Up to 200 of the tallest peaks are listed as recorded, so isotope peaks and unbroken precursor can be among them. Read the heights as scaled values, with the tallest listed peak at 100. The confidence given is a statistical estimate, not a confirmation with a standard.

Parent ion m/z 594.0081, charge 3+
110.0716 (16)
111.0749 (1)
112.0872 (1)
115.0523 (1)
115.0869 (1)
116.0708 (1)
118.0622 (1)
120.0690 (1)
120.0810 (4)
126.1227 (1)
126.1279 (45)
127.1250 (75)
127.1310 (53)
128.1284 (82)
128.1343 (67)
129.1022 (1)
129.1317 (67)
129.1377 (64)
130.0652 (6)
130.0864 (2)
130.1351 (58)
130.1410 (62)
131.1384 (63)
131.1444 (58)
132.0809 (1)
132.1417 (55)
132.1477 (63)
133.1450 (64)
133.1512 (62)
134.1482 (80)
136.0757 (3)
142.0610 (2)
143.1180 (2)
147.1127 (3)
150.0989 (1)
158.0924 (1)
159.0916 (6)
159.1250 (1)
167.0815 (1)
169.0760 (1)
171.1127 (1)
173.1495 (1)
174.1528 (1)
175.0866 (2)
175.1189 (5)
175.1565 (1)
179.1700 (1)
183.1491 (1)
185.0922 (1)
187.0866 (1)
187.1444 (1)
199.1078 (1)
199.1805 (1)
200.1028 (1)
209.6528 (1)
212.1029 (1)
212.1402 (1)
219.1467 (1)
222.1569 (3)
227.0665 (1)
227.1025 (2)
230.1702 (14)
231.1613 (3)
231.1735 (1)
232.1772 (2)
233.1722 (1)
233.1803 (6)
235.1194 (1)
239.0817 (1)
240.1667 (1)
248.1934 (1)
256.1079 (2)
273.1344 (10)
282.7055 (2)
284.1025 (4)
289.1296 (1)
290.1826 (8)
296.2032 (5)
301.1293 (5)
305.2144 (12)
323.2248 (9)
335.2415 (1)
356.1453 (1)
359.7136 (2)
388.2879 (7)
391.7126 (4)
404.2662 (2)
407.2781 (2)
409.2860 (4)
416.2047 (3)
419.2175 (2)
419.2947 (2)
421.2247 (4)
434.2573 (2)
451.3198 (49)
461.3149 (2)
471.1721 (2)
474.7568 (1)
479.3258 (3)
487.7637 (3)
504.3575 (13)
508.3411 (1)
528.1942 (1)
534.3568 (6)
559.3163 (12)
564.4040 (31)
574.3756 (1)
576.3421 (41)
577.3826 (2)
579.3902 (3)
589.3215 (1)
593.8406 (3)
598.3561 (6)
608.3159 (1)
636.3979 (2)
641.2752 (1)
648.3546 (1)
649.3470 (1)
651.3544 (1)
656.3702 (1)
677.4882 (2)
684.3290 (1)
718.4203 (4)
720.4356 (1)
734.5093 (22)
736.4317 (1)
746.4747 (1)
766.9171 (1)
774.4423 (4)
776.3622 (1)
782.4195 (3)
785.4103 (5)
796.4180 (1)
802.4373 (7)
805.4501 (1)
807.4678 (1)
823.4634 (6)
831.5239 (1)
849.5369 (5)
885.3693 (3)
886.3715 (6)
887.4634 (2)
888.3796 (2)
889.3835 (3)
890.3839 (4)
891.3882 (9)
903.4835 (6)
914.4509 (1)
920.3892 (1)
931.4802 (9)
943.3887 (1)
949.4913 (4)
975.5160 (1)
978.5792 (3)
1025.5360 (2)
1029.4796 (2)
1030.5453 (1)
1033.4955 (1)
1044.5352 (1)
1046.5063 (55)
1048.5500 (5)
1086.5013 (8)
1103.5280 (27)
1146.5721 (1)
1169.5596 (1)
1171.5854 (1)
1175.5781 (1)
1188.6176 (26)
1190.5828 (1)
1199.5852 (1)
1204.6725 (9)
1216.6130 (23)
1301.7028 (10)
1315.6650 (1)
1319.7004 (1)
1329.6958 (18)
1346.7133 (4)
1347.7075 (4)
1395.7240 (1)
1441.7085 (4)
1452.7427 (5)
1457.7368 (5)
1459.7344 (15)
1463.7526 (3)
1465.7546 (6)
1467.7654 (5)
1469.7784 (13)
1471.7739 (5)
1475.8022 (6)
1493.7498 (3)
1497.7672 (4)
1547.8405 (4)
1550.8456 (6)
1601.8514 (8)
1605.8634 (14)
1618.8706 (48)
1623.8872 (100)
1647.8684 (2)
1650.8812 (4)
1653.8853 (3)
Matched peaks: 112.0872 Imm-R-NH3; 126.1227 reporter ion; 126.1279 reporter ion; 127.1250 reporter ion; 127.1310 reporter ion; 128.1284 reporter ion; 128.1343 reporter ion; 129.1317 reporter ion; 129.1377 reporter ion; 130.1351 reporter ion; 130.1410 reporter ion; 131.1384 reporter ion; 131.1444 reporter ion; 132.1417 reporter ion; 132.1477 reporter ion; 133.1450 reporter ion; 133.1512 reporter ion; 134.1482 reporter ion; 231.1613 b1^2+; 282.7055 y2^2+; 305.2144 cleaved tag; 356.1453 internal-PEE; 451.3198 y1; 461.3149 b1; 471.1721 internal-DPEE; 528.1942 internal-PEEDG; 559.3163 b2-NH3; 564.4040 y2; 576.3421 b2; 641.2752 internal-PEEDGI; 651.3544 y9-H2O^2+; 656.3702 b3-NH3; 677.4882 y3; 734.5093 y4; 774.4423 a4; 785.4103 b4-NH3; 802.4373 b4; 831.5239 y5-H2O; 849.5369 y5; 903.4835 a5; 914.4509 b5-NH3; 931.4802 b5; 978.5792 y6; 1029.4796 b6-NH3; 1046.5063 b6; 1086.5013 b7-NH3; 1103.5280 b7; 1188.6176 a8; 1199.5852 b8-NH3; 1204.6725 y8; 1216.6130 b8; 1301.7028 a9; 1319.7004 y9; 1329.6958 b9
Peptide candidates:
1. (tmtpro)-RDPEEDGILK(tmtpro) (0.99)
Formula: C65[13C]14H132N16[15N]4O25
Calculated monoisotopic mass: 1779.0024 Da
Mass error: +0.1 ppm
Explained intensity: 71%
Backbone bonds with an ion: 8 of 9
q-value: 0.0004
From protein: Cohesin subunit SA (STAG2, A0A9F2NVK2)
Position in protein: 439-448
Observed mass: 1779.002 Da

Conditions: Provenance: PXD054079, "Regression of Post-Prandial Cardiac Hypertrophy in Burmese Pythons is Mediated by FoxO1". The sample originates from Python bivittatus. Conditions of this sample: material: heart ventricle tissue; mixed: pooled feeding timepoints (TMT multiplex). Peptides were produced with trypsin as the protease. Data acquired on Q Exactive HF-X. Where isotope peaks gave a fragment's charge, it was converted to its singly charged m/z.